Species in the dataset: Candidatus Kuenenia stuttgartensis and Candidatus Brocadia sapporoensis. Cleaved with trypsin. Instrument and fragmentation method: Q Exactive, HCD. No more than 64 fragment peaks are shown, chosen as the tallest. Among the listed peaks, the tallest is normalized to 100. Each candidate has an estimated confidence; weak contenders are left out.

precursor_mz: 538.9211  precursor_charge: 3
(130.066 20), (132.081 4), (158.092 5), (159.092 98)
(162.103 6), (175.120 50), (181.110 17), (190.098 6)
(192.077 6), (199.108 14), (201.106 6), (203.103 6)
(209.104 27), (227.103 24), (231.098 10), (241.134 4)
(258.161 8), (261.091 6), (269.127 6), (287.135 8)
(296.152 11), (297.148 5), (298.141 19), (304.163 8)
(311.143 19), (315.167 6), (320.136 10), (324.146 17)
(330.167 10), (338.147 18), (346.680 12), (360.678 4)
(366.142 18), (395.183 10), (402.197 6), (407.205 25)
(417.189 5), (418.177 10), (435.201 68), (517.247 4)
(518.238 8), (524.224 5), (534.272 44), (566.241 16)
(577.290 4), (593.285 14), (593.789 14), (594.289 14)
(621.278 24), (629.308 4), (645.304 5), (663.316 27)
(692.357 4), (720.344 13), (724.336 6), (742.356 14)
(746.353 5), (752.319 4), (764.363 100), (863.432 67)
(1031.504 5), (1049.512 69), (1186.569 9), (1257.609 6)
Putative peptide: MPEAHWVTEVMER, 0.99
Elemental formula: C70H107N19O21S2
Calculated monoisotopic mass: 1613.7330 Da
Matched intensity: 83%
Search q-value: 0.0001
Protein match: Nitrite oxidoreductase subunit A (narG, Q1PZD8)
Location: 314-326
Precursor neutral mass: 1613.741 Da
Residues whose order the peaks leave open: P2-E3
Peak labels: 158.092 -> y1-17 | 159.092 -> imm(W) | 175.120 -> y1 | 181.110 -> int(AH-28) | 199.108 -> int(PE-28) | 201.106 -> a2 | 203.103 -> int(TE-28) | 209.104 -> int(AH) | 227.103 -> int(PE) | 231.098 -> int(TE) | 261.091 -> int(ME) | 287.135 -> y2-17 | 296.152 -> int(HW-28) | 298.141 -> int(PEA) | 304.163 -> y2 | 320.136 -> int(EAH-18) | 324.146 -> int(HW) | 330.167 -> int(VTE) | 338.147 -> int(EAH) | 395.183 -> int(AHW) | 417.189 -> y3-18 | 418.177 -> y3-17 | 435.201 -> y3 | 517.247 -> y4-17 | 524.224 -> int(EAHW) | 534.272 -> y4 | 566.241 -> b5 | 593.789 -> y9(2+) | 594.289 -> y9(2+) M+1 | 621.278 -> int(PEAHW) | 629.308 -> y10(2+) | 645.304 -> y5-18 | 663.316 -> y5 | 720.344 -> int(PEAHWV) | 742.356 -> y12(2+) | 746.353 -> y6-18 | 752.319 -> b6 | 764.363 -> y6 | 863.432 -> y7 | 1031.504 -> y8-18 | 1049.512 -> y8 | 1186.569 -> y9 | 1257.609 -> y10